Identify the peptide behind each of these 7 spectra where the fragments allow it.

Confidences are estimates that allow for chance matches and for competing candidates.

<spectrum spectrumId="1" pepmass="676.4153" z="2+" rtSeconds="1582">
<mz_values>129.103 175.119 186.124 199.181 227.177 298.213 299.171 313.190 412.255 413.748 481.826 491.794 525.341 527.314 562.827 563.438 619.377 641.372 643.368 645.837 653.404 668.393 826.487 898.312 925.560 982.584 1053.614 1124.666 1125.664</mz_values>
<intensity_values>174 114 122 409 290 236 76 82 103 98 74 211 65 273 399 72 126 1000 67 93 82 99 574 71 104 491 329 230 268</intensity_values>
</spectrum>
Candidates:
- LAIARALVRDPR with an M+1 precursor, probability 30%
Matched peaks: 175.12 (y1), 298.21 (b3), 413.75 (y7++), 491.79 (y8++), 525.34 (b5), 527.31 (y9++), 619.38 (y11++), 826.49 (y7), 982.58 (y8), 1053.61 (y9)

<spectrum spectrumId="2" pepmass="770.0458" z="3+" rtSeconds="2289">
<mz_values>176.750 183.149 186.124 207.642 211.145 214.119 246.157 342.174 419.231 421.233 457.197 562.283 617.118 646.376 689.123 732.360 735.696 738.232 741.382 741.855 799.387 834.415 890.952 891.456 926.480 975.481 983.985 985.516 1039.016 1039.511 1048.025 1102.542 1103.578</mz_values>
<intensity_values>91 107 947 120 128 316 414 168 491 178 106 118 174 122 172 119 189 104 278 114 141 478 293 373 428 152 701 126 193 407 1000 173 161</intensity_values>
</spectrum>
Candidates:
- NVQDAIADAEQ[Deamidated]RGEHALKDAR, probability 70%
Matched peaks: 186.12 (a2), 214.12 (b2), 246.16 (y2), 342.17 (b3), 457.20 (b4), 732.36 (y13-H2O++), 741.38 (y13++), 834.42 (y15++), 890.95 (y16++), 891.46 (y16++ isotope), 926.48 (y17++), 975.48 (y18-NH3++), 983.99 (y18++), 1039.02 (y19-H2O++), 1039.51 (y19-NH3++), 1048.03 (y19++)

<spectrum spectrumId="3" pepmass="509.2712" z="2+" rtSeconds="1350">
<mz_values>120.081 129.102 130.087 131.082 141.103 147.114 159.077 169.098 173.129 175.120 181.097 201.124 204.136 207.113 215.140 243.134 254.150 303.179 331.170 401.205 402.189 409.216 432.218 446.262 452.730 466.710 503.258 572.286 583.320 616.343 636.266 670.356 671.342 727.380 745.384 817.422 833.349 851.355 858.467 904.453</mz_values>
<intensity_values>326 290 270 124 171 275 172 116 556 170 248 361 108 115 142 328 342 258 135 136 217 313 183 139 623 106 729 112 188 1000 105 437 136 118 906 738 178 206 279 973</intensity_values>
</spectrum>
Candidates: no confident match

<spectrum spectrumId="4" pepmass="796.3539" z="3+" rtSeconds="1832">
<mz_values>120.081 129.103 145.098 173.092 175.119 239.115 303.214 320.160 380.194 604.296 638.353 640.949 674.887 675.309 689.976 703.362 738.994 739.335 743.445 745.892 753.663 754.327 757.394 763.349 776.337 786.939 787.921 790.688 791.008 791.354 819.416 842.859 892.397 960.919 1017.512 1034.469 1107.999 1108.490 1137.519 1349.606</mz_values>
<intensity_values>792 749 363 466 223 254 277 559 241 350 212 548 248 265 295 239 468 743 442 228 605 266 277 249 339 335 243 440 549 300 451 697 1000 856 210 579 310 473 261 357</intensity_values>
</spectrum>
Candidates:
- TAFFHVC[Carbamidomethyl]TQNPQDSQWDRK with a sodium ion in place of a proton (+21.982 Da) (unlocalised), probability 40%
Matched peaks: 120.08 (F immonium), 129.10 (y1-H2O), 145.10 (a2), 173.09 (b2), 303.21 (y2), 320.16 (b3), 604.30 (b5), 689.98 (y16+++), 703.36 (b6), 754.33 (y12-NH3++), 790.69 (p-NH3+++), 819.42 (y6), 842.86 (y13++), 892.40 (y14++), 960.92 (y15++), 1034.47 (y16++), 1108.00 (y17++)

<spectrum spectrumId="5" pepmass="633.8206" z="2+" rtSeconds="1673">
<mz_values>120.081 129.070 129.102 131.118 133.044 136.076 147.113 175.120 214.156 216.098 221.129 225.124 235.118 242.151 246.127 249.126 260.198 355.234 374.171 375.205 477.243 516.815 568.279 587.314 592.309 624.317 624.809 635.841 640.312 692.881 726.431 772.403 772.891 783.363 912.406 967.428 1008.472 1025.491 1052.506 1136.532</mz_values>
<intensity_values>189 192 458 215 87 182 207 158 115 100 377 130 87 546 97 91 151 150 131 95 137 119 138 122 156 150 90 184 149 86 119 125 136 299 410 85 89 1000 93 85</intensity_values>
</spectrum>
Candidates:
- IQLEE[Methyl]YSNTR, probability 90%
Matched peaks: 136.08 (Y immonium), 175.12 (y1), 214.16 (a2), 216.10 (NT internal), 225.12 (b2-NH3), 242.15 (b2), 355.23 (b3), 477.24 (y4), 568.28 (y9-H2O++), 624.81 (p-H2O++), 640.31 (y5), 783.36 (y6), 912.41 (y7), 1008.47 (y8-NH3), 1025.49 (y8), 1136.53 (y9-NH3)

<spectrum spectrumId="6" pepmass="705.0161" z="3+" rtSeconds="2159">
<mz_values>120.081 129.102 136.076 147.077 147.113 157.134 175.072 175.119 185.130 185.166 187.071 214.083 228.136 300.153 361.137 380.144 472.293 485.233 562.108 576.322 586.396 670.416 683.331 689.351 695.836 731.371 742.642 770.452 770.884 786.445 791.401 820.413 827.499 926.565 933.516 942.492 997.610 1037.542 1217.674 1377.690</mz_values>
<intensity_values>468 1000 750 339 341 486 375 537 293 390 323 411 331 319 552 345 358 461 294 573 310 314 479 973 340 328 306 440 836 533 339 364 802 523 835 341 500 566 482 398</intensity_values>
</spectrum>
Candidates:
- SSGEIVYC[Carbamidomethyl]GQVFEK[Carbamidomethyl]SPLR, probability 60%
- SSGEIVYC[Carbamidomethyl]GQVFE[Carbamidomethyl]KSPLR, probability 15%
The fragments leave the site open.
Matched peaks under the best match: 120.08 (F immonium), 136.08 (Y immonium), 147.08 (a2), 175.07 (b2), 175.12 (y1), 187.07 (GE internal), 214.08 (b3-H2O), 228.14 (y4-NH3++), 300.15 (GEI internal), 361.14 (b4), 472.29 (y4), 689.35 (y11++), 770.88 (y12++), 786.45 (y6), 820.41 (y13++), 933.52 (y7), 1217.67 (y10), 1377.69 (y11)

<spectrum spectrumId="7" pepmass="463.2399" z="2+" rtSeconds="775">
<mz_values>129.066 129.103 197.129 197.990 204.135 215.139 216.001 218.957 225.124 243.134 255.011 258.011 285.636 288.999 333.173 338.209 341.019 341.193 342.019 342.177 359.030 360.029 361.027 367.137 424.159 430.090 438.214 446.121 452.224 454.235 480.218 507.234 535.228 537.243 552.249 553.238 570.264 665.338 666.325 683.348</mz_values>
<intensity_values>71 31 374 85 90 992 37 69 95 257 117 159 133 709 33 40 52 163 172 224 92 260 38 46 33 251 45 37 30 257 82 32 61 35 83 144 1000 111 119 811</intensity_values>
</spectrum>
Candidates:
- EILNN[Deamidated]HGK, probability 75%
- EILN[Deamidated]NHGK, probability 20%
The fragments leave the site open.
Matched peaks under the best match: 129.10 (y1-H2O), 204.14 (y2), 215.14 (a2), 225.12 (b2-H2O), 243.13 (b2), 285.64 (y5++), 338.21 (b3-H2O), 341.19 (y3), 342.18 (y6++), 367.14 (NN[Deamidated]H internal), 424.16 (NN[Deamidated]HG internal), 438.21 (y4-H2O), 454.24 (p-H2O++), 480.22 (LNN[Deamidated]H internal), 553.24 (y5-NH3), 570.26 (y5), 666.33 (y6-NH3), 683.35 (y6)

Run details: Species: Homo sapiens. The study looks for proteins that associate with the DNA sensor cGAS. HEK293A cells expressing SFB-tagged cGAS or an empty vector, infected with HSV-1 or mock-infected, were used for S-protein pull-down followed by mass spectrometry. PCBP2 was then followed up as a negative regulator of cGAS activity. Recorded for this sample: strain: HEK293A; material: cell lysate immunoprecipitate; extract: S-protein agarose pull-down, SDS-PAGE gel slices, trypsin digest. Protein digestion was performed with trypsin. Instrument: LTQ Orbitrap Elite (fragmentation by HCD).